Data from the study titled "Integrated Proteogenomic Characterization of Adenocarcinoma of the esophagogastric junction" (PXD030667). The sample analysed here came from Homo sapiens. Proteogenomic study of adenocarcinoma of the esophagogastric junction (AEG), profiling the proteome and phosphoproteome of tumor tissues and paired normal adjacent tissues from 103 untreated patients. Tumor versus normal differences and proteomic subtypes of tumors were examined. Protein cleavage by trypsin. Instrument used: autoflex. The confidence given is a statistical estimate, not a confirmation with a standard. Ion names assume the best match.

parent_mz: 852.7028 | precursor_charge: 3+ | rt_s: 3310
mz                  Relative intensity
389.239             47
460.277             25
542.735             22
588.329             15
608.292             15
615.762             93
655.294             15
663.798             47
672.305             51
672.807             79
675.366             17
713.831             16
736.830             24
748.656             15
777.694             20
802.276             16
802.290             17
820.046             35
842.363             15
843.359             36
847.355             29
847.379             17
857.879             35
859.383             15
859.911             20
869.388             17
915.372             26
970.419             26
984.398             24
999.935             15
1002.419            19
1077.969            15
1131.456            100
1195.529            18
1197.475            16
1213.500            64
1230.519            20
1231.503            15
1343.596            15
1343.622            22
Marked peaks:
389.239 → y3
460.277 → y4
542.735 → y9^2
588.329 → y5
615.762 → b11^2
655.294 → y11-17^2
663.798 → y11^2
672.305 → b12^2
672.807 → b12^2 isotope
675.366 → y6
736.830 → b13^2
802.290 → b7
820.046 → precursor-98^3
842.363 → y7
857.879 → b15^2
869.388 → y15-17^2
915.372 → b8
970.419 → y8
984.398 → b9-18
999.935 → y17^2
1002.419 → b9
1131.456 → b10
1213.500 → y10
1230.519 → b11
1343.622 → b12
Candidate peptides: {"HSGFEDELSEVLENQS[Phospho]SQAELK": 0.95}
Calculated mass: 2555.1065 Da | Intensity explained: 76% | Cleavages seen: 14 of 21 | Measured neutral mass: 2555.087 Da | Order not fixed by the main ion series: H1-E5, D6-E7, E20-K22